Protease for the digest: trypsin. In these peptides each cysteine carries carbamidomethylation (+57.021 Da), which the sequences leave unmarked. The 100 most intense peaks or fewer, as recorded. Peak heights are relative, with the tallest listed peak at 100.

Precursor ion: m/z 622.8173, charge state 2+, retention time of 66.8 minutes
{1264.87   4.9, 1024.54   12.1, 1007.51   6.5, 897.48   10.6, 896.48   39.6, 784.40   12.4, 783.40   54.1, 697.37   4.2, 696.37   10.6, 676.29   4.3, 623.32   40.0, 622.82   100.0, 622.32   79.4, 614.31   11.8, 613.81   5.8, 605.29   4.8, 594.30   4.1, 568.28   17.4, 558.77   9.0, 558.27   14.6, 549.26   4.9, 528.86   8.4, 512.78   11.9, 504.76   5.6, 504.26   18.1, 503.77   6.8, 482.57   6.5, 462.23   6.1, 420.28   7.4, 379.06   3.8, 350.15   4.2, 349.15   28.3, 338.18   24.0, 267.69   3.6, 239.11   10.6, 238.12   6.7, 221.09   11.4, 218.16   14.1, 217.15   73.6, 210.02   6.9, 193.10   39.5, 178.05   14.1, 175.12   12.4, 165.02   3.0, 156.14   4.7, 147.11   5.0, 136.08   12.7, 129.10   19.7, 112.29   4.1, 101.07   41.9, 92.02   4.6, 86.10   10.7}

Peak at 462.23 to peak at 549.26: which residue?
They sit 87.03 apart, and that matches serine (S) (residue mass 87.03).

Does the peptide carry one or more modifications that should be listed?
No modifications to list.

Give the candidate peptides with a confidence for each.
- GYQLSKTEYR (prob. 99%)

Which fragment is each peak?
[(622.82, "precursor++"), (783.40, "y6"), (101.07, "immonium Q"), (623.32, "precursor++ M+1"), (896.48, "y7"), (193.10, "a2"), (349.15, "b3"), (338.18, "y2"), (504.26, "y8-NH3++"), (568.28, "y4"), (136.08, "immonium Y"), (784.40, "y6 M+1"), (175.12, "y1"), (1024.54, "y8"), (512.78, "y8++"), (614.31, "precursor-NH3++"), (221.09, "b2"), (86.10, "immonium L/I"), (696.37, "y5"), (897.48, "y7 M+1"), (503.77, "y8-H2O++"), (1007.51, "y8-NH3"), (462.23, "b4"), (613.81, "precursor-H2O++"), (504.76, "y8-NH3++ M+1"), (549.26, "b5"), (350.15, "b3 M+1"), (697.37, "y5 M+1"), (594.30, "y9++")]

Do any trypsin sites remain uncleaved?
The count is 1, after K6.

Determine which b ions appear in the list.
b2, b3, b4 and b5.